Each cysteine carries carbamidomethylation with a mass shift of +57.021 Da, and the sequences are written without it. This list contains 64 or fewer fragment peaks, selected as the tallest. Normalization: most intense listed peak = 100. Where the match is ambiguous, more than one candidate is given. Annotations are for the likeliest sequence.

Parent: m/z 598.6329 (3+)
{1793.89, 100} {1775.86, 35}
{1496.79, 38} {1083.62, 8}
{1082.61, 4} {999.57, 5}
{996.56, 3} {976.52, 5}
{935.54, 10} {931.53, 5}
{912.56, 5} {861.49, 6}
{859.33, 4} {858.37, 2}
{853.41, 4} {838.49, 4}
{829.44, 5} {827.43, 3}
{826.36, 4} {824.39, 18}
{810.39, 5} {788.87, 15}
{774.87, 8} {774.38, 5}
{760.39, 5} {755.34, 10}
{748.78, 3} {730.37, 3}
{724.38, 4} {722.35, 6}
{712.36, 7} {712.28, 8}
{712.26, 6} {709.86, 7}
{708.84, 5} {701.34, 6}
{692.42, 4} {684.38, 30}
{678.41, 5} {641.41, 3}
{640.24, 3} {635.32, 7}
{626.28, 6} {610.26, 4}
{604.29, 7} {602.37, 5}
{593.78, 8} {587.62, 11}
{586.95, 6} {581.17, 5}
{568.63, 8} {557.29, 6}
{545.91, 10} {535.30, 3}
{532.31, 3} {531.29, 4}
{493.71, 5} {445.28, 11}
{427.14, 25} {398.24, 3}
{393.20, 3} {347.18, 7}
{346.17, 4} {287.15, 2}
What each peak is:
ion	m/z
y8	935.54
y9	1082.61
y12^2	684.38
y13	1496.79
b3	427.14
b6	712.28
b7	859.33
b13^2	788.87
b14^2	824.39
y7-17	861.49
b5-18	581.17
prec	1793.89
Likeliest peptide: CHEGDIFGLRPFFAK (strong, 90%)
Mods: only the fixed ones
Chemical formula: C83H120N22O21S
Precursor mass error: +2.8 ppm
Explained intensity: 46%
Bond coverage: 6 of 14
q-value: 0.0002
Protein match: CBS domain-containing protein (SAMN05444388_110129, A0A1M5STL0)
Taxon: Flavobacterium johnsoniae
Residues whose order the peaks leave open: C1-H2, G4-I6, G8-F13

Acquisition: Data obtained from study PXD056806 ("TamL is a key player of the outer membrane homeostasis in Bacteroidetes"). Biological source: Flavobacterium johnsoniae. Enzymatic digestion was performed using trypsin. Run on timsTOF Pro.